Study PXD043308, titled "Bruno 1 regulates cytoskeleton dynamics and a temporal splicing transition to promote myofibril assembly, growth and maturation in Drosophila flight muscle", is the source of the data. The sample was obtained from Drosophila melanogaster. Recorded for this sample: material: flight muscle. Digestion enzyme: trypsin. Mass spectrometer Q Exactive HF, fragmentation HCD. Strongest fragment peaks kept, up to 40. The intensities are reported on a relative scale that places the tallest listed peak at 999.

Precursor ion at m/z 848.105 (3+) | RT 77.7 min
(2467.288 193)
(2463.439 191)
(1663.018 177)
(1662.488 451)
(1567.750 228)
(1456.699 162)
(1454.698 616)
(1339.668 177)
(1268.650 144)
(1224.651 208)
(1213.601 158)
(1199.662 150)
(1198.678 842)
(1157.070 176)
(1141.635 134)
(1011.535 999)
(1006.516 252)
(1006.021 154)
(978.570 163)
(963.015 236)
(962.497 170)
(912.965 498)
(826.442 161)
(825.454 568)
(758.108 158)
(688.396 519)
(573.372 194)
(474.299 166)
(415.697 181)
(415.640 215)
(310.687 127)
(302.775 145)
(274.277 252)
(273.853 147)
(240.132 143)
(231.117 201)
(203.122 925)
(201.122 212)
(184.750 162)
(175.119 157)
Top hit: VMTSLSVGSLLDDNVWHDVVISR - secure, 99%
Formula: C111H180N30O36S
Monoisotopic mass: 2541.2897 Da
Bond coverage: 13 of 22
Observed mass: 2541.293 Da
Order not fixed by the main ion series: V1-M2, T3-L5, G8-L11, N14-V15, V20-S22
Peak assignments:
1011.54 y8
203.12 a2
1454.70 y12
825.45 y7
688.40 y6
912.97 y16++
1006.52 y18++ M+1
201.12 int. SL
1224.65 y10
231.12 b2
573.37 y5
1339.67 y11
962.50 y17++
474.30 y4
1213.60 y22-NH3++
175.12 y1
1006.02 y18++